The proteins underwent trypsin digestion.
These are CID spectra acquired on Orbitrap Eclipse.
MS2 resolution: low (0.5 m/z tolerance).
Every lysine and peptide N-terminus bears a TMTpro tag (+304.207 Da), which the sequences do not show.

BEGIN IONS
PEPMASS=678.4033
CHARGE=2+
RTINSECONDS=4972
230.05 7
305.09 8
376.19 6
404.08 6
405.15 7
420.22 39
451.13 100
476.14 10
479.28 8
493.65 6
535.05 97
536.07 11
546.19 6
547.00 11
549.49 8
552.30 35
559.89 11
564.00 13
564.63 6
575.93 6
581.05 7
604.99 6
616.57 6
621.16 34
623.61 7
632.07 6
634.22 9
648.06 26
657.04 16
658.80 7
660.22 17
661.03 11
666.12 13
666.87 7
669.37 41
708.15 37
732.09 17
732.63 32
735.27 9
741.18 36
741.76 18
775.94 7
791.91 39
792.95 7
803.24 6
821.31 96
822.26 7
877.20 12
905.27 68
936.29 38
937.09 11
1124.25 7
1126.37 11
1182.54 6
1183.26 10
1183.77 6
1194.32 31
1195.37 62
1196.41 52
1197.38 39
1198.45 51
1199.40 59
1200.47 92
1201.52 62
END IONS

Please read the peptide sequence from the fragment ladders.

The 2+ precursor ion, m/z 678.4033, has neutral mass 1354.792 Da.

In the y series, reading runs from the C-terminus and begins at water plus a proton (19.018):
y1 451.13: +432.11 = K(+304.21)
y2 564.00: +112.87 = L/I
y3 621.16: +57.16 = G
y4 708.15: +86.99 = S
y5 821.31: +113.16 = L/I
y6 936.29: +114.98 = D
Interval from the last y ion to the full peptide (MH+): 419.51 = D with the terminal +304.21

In the b series, reading runs from the N-terminus and begins at a proton (1.007):
b2 535.05: +534.04 = perhaps D + D, or E + T, or M + V, after taking off the terminal +304.21 (order unknown)
b3 648.06: +113.01 = L/I
b4 735.27: +87.21 = S
b6 905.27: +170.00 = perhaps A + V, or G + L/I (order unknown)
Delta mass, final b ion to full peptide (MH+ minus water): 432.52 = K(+304.21)

The sequence assigned to this spectrum is DDLSGIK, and its computed mass is 1354.795 Da. The ladders do not distinguish L from I.

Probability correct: 0.99
Annotated peaks:
451.13 y1
564.00 y2
621.16 y3
708.15 y4
821.31 y5
936.29 y6
535.05 b2
648.06 b3
735.27 b4
905.27 b6
546.19 y2-H2O
803.24 y5-H2O
669.37 parent-H2O++
536.07 b2 iso1
822.26 y5 iso1